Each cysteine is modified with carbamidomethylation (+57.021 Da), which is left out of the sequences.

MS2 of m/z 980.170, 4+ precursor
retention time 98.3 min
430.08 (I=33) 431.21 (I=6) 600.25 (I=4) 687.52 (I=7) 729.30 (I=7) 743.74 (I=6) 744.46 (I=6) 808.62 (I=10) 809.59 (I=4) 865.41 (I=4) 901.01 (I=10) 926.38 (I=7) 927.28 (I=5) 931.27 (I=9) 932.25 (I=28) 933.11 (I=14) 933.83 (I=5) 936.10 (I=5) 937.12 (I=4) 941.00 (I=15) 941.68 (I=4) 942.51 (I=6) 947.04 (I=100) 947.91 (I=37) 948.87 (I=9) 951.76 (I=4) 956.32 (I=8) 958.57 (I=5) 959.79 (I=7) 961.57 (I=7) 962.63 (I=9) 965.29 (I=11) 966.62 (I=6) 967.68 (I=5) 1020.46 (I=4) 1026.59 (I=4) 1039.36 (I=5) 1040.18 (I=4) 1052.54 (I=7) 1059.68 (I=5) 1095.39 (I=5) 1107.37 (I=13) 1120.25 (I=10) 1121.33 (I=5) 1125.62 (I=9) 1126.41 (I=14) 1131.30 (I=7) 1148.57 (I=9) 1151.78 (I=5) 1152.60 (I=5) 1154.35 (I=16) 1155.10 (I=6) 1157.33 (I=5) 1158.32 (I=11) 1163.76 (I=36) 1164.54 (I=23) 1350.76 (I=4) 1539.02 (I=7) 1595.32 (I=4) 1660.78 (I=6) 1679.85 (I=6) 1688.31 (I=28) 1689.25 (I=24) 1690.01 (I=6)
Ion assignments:
430.08,y4
600.25,y6 +GI
729.30,y7 +E
1059.68,y18(2+)
965.29,b9
687.52,b12(2+) +FNF
808.62,b14(2+) +LE
865.41,b15(2+) +N
901.01,b16(2+) +A
958.57,b17(2+) +D
1350.76,b23(2+)
1595.32,b27(2+)
1688.31,b29(2+) +EG
431.21,y4 isotope
Rank 1: RPPGDVLETFNFLENADDS(ph)DEEENDM(ox)IEGIPEGK (90%)
PTMs: phosphorylation on S19 and oxidation on M26; Chemical formula: C162H246N41O68PS; Intensity explained: 20%; Bond coverage: 11 of 33; Protein: Striatin-3 (Strn3, Q9ERG2); Residues: 239-272; Observed mass: 3916.651 Da; Order not fixed by the main ion series: R1-T9, F10-F12, L13-E14, D18-E23, N24-I27, P31-K34

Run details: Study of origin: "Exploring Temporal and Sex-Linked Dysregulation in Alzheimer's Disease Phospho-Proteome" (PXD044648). Organism(s): Mus musculus. Experimental condition: material: hippocampus; time: 9 months of age; extract: TiO2-enriched phosphopeptides. Enzyme: trypsin. Mass spectrometer LTQ Orbitrap Elite, fragmentation CID. Fragment masses are of low resolution, good to about 0.5 m/z.